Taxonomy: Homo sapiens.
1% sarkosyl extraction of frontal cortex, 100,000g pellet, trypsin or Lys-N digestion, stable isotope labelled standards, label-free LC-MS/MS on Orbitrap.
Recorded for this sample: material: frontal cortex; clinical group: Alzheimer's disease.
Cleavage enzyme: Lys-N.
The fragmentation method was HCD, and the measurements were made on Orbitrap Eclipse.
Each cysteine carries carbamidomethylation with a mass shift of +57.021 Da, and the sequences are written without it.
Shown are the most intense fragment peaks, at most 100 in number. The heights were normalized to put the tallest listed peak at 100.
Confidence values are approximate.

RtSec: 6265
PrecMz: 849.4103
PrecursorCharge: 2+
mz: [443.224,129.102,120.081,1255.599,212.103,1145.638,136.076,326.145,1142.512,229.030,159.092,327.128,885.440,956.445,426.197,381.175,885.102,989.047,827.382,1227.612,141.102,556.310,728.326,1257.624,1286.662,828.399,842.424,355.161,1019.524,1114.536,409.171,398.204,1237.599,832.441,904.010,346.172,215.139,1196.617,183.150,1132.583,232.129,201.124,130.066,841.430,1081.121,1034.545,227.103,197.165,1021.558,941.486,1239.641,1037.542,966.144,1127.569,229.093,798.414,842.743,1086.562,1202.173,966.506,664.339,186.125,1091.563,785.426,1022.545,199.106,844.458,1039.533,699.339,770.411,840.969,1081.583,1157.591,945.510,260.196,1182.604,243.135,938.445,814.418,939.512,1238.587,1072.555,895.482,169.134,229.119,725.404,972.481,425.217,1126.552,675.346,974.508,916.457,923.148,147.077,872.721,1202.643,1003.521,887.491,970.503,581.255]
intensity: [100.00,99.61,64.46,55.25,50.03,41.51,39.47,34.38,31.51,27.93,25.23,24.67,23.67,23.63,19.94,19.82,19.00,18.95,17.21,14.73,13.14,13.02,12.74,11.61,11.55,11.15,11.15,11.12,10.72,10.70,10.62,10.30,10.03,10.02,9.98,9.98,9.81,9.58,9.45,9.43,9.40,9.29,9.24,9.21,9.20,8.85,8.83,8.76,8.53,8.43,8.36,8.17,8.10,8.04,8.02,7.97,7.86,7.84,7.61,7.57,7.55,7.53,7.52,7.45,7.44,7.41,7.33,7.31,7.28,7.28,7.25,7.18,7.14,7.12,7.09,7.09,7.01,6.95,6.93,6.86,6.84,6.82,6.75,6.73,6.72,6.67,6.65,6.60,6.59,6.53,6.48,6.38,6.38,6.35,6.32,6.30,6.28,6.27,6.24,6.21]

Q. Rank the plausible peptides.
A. KN[+0.9840]SSYFVEWIPNNV [95%]

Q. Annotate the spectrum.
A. {"imm(F)": 120.081, "imm(Y)": 136.076, "imm(W)": 159.092, "b2-NH3": 227.103, "y2": 232.129, "internal PNN": 326.145, "y3": 346.172, "y4-H2O": 425.217, "y4-NH3": 426.197, "y4": 443.224, "y5": 556.310, "b5": 581.255, "b6": 728.326, "b8": 956.445, "y8": 970.503, "b9": 1142.512, "a10": 1227.612, "b10-H2O": 1237.599, "b10": 1255.599}

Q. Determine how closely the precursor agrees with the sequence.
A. A theoretical m/z of 849.4121 puts the error at -2.1 ppm.

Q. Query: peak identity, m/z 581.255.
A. m/z 581.255 represents b5, namely the first 5 residues (KNSSY), charge 1+.